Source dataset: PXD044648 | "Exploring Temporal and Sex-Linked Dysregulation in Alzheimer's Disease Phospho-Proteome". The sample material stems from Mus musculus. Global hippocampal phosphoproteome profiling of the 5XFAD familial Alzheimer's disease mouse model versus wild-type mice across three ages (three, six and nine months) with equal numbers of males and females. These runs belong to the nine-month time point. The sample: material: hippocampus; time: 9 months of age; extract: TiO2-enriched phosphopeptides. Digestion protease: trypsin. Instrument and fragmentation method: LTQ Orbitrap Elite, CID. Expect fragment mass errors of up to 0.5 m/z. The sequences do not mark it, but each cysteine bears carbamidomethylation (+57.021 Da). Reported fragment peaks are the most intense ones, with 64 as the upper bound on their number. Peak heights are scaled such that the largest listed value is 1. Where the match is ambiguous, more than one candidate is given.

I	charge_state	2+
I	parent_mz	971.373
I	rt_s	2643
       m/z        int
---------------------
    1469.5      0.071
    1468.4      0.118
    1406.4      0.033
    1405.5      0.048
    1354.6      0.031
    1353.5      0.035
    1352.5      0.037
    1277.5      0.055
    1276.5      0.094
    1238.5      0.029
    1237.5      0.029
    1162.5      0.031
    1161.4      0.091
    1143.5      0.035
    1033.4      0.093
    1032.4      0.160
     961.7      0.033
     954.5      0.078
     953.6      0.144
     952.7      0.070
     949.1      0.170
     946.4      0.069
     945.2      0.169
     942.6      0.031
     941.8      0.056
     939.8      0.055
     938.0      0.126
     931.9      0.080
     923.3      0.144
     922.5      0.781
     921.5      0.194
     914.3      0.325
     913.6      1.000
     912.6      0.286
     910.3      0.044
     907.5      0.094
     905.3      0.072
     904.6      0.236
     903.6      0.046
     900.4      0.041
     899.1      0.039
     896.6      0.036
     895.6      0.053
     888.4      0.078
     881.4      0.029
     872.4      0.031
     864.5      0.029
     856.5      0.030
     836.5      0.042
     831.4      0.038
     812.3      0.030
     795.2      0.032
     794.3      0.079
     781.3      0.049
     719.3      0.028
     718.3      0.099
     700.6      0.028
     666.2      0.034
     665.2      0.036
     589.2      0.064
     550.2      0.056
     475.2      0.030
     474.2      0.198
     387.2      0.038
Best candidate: GPS[+79.9663]SQEDESGGLEDSPDR [tentative, 60%]; or GPSS[+79.9663]QEDESGGLEDSPDR [tentative, 40%]
The site of the modification is ambiguous.
Protein match: Band 4.1-like protein 1 (Epb41l1, Q9Z2H5)
Fragment matches for the first candidate:
- y3, 387.2
- y4, 474.2
- y4 isotope, 475.2
- y5, 589.2
- b6, 666.2
- y6, 718.3
- y6 isotope, 719.3
- b7, 781.3
- b8-H3PO4, 812.3
- y7, 831.4
- y8, 888.4
- b8, 910.3
- p-H3PO4++, 922.5
- y9, 945.2
- y9 isotope, 946.4
- y10, 1032.4
- y10 isotope, 1033.4
- y11-H2O, 1143.5
- y11, 1161.4
- y11 isotope, 1162.5
- y12, 1276.5
- y12 isotope, 1277.5
- y13, 1405.5
- y13 isotope, 1406.4
- b14, 1468.4
- b14 isotope, 1469.5